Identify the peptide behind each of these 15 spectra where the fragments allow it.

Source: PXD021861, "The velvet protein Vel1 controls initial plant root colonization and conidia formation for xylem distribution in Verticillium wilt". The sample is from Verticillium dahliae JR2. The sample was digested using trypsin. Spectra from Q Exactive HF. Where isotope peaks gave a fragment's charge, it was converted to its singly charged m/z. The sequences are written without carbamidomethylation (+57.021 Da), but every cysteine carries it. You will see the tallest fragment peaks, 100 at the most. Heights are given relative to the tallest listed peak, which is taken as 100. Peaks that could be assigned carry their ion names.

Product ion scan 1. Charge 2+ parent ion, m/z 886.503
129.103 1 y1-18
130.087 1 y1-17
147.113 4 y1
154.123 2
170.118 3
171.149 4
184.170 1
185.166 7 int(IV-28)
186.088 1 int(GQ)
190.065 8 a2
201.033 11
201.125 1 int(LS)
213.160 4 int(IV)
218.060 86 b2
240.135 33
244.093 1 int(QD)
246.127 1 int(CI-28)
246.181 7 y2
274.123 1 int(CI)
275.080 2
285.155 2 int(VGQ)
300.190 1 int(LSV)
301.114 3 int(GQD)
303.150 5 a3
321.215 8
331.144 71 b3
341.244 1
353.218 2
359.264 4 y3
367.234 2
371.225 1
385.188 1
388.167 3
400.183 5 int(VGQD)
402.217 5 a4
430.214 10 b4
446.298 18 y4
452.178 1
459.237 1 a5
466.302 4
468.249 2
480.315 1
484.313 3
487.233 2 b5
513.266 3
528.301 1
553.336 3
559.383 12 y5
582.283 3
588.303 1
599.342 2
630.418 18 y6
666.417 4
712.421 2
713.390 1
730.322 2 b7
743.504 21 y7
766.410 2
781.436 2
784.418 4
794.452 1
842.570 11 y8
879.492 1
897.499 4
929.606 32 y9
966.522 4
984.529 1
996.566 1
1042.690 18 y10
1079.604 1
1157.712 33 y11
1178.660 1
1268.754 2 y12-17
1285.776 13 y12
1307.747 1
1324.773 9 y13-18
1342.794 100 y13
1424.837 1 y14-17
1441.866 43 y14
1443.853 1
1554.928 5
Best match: GCIVGQDLSVLALSIVK - near certain
Cleavages seen: 15 of 16 | Protein's organism: Verticillium dahliae

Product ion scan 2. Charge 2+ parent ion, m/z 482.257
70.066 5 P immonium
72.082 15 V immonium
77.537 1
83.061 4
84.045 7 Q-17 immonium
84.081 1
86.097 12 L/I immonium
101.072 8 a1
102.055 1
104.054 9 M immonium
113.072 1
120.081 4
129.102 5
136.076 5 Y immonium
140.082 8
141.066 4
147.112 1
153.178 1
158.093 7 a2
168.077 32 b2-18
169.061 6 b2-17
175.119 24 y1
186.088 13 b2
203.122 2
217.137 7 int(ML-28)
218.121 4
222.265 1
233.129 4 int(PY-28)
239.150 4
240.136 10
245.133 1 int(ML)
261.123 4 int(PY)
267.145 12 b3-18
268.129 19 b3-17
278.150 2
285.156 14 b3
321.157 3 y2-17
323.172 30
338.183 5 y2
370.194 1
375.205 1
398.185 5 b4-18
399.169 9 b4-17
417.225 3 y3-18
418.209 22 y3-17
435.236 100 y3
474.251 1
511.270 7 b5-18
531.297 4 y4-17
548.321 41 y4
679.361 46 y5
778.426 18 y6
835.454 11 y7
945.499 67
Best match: QGVMLPYR - near certain
Cleavages seen: 7 of 7 | Protein's organism: Verticillium dahliae

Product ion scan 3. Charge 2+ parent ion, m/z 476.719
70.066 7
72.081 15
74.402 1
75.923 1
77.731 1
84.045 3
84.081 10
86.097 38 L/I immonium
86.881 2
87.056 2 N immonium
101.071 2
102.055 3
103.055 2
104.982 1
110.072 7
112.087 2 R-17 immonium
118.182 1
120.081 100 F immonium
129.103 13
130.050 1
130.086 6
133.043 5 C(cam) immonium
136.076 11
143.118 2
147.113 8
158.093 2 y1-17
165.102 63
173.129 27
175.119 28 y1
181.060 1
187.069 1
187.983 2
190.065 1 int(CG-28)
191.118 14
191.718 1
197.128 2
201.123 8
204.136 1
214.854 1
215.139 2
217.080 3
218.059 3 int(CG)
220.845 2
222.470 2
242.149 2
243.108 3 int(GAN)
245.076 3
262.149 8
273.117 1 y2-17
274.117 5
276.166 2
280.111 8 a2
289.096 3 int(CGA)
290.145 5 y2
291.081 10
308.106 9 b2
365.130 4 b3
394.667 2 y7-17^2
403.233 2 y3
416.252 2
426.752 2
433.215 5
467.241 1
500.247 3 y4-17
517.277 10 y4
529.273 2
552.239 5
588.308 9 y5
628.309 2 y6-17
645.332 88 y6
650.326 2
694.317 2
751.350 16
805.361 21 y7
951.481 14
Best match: FCGANLDR - near certain
Cleavages seen: 7 of 7

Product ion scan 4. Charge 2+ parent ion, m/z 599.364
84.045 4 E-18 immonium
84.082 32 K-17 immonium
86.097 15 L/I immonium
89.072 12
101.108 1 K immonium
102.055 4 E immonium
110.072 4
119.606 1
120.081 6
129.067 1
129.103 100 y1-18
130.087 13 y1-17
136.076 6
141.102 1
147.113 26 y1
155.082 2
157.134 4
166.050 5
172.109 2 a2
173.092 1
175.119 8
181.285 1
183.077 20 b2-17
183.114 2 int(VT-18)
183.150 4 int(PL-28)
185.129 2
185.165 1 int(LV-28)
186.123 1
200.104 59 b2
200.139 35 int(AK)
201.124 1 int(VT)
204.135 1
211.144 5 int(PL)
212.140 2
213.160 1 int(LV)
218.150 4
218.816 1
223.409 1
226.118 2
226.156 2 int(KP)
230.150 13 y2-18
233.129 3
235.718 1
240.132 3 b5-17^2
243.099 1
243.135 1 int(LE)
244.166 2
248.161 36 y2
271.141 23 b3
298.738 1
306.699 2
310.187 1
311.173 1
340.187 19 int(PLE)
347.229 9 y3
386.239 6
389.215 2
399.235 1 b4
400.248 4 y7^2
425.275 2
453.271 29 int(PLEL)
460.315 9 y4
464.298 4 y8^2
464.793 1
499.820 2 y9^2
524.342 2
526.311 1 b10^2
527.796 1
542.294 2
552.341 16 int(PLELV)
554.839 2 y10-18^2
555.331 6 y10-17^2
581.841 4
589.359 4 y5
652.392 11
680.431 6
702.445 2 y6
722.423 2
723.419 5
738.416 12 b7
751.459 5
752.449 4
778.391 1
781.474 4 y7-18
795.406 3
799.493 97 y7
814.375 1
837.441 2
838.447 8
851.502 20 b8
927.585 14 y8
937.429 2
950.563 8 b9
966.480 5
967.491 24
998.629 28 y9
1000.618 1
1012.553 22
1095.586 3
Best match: AQAKPLELVTK - near certain
Cleavages seen: 9 of 10 | Protein's organism: Verticillium dahliae

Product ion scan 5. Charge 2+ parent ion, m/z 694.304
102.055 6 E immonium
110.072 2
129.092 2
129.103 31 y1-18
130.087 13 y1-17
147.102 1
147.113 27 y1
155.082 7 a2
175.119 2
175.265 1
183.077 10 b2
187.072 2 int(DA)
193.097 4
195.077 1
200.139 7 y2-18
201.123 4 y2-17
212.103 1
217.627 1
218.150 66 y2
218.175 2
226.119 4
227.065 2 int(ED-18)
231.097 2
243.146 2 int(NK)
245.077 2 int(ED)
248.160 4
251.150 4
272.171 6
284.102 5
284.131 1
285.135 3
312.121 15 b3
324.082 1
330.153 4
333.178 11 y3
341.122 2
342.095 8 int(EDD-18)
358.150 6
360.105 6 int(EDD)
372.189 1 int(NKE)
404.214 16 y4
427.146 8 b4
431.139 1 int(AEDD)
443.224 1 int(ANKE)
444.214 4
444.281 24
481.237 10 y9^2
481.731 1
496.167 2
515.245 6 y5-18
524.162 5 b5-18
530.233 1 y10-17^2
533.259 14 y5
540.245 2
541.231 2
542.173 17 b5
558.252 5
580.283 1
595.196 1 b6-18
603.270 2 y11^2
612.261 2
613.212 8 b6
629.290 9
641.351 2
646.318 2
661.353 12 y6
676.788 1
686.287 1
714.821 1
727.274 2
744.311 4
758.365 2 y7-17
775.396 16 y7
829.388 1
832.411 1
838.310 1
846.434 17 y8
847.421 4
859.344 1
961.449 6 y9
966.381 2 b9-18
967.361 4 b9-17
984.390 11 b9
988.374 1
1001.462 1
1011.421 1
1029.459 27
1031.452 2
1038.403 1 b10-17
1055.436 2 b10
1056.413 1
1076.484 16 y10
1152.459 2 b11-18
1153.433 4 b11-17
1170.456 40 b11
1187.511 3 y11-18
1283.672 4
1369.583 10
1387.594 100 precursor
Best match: [Gln->pyro-Glu]-QAEDDANKEADAK - near certain
Cleavages seen: 11 of 12 | Protein's organism: Verticillium dahliae

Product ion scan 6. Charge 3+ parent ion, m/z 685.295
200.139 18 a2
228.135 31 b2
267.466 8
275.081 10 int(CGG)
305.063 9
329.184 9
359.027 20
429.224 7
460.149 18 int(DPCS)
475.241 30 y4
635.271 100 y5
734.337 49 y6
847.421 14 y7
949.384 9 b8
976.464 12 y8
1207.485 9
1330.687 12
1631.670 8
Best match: NLDPCSDFEELVCGGWR - very likely
Cleavages seen: 7 of 16 | Protein's organism: Verticillium dahliae

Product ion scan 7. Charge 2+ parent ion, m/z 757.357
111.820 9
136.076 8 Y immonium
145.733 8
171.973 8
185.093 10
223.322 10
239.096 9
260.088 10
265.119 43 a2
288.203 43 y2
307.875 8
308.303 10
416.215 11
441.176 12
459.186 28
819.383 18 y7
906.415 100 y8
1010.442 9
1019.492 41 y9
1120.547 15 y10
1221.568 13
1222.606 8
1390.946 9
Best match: EYTTLSSEAEDLR - very likely
Cleavages seen: 5 of 12

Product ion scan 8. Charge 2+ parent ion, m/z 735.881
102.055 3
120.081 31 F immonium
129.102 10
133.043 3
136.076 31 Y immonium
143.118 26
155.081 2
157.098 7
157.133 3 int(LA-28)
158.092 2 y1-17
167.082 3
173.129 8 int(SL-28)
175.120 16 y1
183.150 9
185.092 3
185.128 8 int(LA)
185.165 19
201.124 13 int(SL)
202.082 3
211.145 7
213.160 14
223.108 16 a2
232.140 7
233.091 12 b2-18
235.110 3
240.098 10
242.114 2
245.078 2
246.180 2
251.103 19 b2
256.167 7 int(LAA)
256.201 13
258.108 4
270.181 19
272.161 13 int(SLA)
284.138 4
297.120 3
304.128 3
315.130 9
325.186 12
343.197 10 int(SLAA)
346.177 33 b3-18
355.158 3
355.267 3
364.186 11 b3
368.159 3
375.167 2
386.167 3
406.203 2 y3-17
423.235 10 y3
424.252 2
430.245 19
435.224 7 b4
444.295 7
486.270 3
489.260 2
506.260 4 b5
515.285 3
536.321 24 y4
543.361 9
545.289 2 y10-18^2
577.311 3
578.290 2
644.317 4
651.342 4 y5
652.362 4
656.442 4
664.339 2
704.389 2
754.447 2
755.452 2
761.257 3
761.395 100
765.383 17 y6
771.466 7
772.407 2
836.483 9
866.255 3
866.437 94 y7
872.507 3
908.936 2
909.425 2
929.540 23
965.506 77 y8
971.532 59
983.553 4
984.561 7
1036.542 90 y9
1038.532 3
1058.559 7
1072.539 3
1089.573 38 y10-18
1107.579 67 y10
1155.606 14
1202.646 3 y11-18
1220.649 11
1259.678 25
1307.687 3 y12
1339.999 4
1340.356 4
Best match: YSLAAVTNDIFTR - near certain
Cleavages seen: 11 of 12 | Protein's organism: Verticillium dahliae

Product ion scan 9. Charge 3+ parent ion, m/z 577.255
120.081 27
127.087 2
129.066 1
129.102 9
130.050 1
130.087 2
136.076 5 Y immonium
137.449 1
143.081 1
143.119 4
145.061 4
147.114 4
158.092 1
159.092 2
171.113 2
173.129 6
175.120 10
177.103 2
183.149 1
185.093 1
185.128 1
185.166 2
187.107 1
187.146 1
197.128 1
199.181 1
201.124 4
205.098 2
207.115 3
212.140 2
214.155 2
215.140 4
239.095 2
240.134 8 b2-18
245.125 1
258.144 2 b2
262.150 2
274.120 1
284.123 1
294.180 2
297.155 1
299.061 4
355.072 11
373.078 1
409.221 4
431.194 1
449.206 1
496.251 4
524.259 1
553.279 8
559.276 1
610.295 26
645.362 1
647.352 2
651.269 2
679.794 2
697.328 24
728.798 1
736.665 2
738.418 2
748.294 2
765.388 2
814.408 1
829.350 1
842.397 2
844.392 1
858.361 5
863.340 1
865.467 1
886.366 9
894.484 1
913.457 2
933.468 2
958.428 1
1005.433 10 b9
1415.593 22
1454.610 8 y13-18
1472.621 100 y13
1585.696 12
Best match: EKNMSTQEGYQLGNM - toss-up

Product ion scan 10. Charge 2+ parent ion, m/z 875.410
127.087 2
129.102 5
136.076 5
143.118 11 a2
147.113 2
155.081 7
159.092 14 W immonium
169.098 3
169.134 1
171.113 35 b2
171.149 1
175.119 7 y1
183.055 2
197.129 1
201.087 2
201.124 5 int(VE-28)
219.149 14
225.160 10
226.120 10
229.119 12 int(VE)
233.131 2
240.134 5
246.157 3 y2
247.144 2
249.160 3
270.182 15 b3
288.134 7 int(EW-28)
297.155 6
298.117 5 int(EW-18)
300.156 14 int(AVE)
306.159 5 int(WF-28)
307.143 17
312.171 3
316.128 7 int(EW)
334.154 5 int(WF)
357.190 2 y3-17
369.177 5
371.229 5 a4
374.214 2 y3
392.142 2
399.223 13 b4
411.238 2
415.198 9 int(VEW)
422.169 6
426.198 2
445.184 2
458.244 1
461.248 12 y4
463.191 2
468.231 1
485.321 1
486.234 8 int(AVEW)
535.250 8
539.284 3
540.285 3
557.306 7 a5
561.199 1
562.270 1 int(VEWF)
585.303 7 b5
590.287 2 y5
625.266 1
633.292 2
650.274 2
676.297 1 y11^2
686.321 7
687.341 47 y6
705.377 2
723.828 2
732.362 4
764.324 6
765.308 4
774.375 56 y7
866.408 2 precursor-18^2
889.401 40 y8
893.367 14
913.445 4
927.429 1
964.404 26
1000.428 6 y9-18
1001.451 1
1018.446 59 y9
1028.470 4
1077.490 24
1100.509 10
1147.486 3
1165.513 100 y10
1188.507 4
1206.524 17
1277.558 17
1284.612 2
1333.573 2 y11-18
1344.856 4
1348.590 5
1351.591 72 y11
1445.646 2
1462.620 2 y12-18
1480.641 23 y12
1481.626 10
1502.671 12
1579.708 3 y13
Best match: VAVEWFEDSPESQAR - near certain
Cleavages seen: 13 of 14 | Protein's organism: Verticillium dahliae

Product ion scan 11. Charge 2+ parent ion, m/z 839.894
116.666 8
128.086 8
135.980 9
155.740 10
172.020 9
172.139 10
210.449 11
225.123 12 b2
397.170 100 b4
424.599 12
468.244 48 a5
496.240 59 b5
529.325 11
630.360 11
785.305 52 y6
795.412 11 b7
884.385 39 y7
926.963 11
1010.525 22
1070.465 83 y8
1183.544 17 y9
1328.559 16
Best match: [Gln->pyro-Glu]-QLGDVIWVCSEFDK - very likely
Cleavages seen: 6 of 13 | Protein's organism: Verticillium dahliae

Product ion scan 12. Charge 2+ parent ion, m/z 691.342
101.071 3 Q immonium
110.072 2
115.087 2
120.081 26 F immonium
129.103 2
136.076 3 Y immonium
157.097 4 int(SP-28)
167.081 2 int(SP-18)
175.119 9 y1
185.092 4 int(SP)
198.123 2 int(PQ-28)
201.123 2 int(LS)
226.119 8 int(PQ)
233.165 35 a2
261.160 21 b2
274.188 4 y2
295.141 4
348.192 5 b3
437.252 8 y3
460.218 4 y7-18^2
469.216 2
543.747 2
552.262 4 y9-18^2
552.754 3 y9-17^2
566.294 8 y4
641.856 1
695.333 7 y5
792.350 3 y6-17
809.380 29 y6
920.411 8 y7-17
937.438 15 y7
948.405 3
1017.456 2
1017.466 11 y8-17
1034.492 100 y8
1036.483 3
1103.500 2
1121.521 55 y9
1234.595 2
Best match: FLSPQNEEYVR - near certain
Cleavages seen: 9 of 10 | Protein's organism: Verticillium dahliae

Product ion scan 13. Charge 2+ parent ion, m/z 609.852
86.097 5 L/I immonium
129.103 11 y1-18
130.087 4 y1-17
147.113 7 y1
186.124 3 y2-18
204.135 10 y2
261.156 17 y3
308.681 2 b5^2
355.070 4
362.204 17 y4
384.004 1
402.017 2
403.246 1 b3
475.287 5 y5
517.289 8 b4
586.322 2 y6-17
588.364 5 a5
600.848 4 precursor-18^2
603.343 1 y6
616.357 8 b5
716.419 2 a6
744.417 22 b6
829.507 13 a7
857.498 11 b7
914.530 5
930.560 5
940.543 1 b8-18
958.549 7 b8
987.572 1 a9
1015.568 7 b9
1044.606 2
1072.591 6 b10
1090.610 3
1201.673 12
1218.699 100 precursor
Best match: RFVNVQLTGGK - near certain
Cleavages seen: 8 of 10 | Protein's organism: Verticillium dahliae

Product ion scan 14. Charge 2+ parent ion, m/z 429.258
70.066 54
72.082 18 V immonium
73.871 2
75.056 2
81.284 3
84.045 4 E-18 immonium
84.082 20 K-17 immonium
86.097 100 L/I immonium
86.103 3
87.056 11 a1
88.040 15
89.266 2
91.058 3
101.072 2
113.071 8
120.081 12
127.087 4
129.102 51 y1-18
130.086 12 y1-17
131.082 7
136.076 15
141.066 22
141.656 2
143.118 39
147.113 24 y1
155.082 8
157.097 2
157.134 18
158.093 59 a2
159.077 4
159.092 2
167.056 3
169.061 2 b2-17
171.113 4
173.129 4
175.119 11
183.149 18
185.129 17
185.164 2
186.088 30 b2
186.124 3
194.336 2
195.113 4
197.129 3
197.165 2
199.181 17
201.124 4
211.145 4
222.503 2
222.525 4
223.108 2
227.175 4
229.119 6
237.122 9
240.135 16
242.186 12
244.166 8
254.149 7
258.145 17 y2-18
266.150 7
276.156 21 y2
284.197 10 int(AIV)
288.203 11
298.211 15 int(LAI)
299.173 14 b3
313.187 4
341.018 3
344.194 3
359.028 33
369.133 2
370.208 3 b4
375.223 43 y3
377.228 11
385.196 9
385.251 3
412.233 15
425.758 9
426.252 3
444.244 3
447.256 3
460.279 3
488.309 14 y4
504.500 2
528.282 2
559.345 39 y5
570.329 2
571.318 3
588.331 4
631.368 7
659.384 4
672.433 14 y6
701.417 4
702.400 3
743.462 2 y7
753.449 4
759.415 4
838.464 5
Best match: NALAIVEK - near certain
Cleavages seen: 7 of 7 | Protein's organism: Verticillium dahliae

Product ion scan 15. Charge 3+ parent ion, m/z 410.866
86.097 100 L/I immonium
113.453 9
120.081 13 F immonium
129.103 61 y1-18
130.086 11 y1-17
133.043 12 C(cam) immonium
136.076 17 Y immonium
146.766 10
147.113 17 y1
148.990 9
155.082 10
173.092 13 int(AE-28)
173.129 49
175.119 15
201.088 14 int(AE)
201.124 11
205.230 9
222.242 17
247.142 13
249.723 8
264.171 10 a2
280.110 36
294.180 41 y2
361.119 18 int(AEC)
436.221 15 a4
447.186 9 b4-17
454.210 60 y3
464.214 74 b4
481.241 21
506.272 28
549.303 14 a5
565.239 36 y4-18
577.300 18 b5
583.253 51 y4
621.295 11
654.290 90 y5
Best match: KYDGIAECFK - near certain
Cleavages seen: 6 of 9 | Protein's organism: Verticillium dahliae